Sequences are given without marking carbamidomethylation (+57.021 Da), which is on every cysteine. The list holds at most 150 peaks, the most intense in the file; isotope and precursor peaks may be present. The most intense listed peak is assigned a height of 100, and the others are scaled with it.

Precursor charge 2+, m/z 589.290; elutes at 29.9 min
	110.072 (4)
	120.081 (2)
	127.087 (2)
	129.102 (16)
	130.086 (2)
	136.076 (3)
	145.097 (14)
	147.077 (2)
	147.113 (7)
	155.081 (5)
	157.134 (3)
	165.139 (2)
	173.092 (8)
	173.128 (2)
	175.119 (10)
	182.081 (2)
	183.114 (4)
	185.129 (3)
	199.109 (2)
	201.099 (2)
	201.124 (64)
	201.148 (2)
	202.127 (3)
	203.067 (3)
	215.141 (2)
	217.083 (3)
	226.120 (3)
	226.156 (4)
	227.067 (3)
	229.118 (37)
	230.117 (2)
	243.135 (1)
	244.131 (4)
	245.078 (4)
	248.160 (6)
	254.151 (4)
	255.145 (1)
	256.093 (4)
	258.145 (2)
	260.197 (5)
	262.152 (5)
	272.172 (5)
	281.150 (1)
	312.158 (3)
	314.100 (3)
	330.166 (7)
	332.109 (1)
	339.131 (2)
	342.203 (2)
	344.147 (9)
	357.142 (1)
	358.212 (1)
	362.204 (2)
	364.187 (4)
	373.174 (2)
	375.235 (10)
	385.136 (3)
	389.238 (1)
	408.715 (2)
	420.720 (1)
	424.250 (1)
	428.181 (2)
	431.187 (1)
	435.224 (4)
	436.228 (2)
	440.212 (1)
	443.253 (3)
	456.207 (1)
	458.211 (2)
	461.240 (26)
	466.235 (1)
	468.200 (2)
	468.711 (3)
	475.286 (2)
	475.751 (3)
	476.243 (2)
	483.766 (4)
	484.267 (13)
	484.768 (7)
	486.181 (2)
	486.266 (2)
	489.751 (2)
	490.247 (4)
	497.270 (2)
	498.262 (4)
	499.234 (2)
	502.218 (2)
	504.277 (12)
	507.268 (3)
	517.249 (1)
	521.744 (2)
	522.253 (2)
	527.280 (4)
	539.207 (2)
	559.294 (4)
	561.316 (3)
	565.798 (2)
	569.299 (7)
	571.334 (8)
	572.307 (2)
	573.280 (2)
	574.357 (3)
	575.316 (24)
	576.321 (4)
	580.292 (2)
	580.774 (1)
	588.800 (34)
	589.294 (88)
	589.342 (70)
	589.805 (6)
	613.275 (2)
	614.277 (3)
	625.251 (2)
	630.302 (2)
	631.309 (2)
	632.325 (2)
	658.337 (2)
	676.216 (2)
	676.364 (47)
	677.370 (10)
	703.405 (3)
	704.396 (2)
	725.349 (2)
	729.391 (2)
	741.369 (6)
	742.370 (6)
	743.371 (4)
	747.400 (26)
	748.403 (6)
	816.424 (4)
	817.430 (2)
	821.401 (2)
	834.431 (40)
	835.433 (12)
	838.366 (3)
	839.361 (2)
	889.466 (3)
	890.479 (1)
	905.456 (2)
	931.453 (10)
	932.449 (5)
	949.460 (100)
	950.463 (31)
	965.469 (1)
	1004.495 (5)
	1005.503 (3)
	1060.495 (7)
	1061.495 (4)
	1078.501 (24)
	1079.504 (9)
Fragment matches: y9 949.460, a2 201.124, y6 676.364, y8 834.431, b2 229.118, y9+i 950.463, y7 747.400, y5 575.316, y10 1078.501, int(AT-CO) 145.097, y4 504.277, y8+i 835.433, y1 175.119, y9-H2O 931.453, y3 375.235, y6+i 677.370, y10+i 1079.504, b3 344.147, int(AT) 173.092, int(EIS) 330.166, y10-H2O 1060.495, y7+i 748.403, int(AT-H2O) 155.081, y9-H2O+i 932.449, y2 262.152, int(ATA) 244.131, y10-H2O+i 1061.495, y5+i 576.321, y8-H2O 816.424, int(ED) 245.078, a2+i 202.127, int(EIS-H2O) 312.158, int(ED-CO) 217.083, int(EDS-H2O) 314.100, int(DS) 203.067, int(ATA-H2O) 226.120, int(ED-H2O) 227.067, y8-H2O+i 817.430, int(ATAE) 373.174, y8-H2O²⁺ 408.715, y4-H2O 486.266, y7-H2O 729.391, b5 502.218, int(EI-CO) 215.141, int(EDS) 332.109, int(EI) 243.135, y3-NH3 358.212, prec-NH3²⁺ 580.774
Best candidate: VEDSATAEISR
Match confidence: 99%
Other contenders: nothing close
Modifications: none; Elemental formula: C47H80N14O21; Calculated monoisotopic mass: 1176.5622 Da; Intensity explained: 53%; Cleavages seen: 10 of 10; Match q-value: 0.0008; Protein match: malate synthase (ugl, A0A0R4IAX5); Location: 442-452

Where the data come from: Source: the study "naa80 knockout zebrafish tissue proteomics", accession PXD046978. The sample is from Danio rerio. Recorded for this sample: material: gut; genotype: wild type. Proteins were subjected to digestion with trypsin. Fragmentation by HCD; spectra measured on Orbitrap Exploris 480.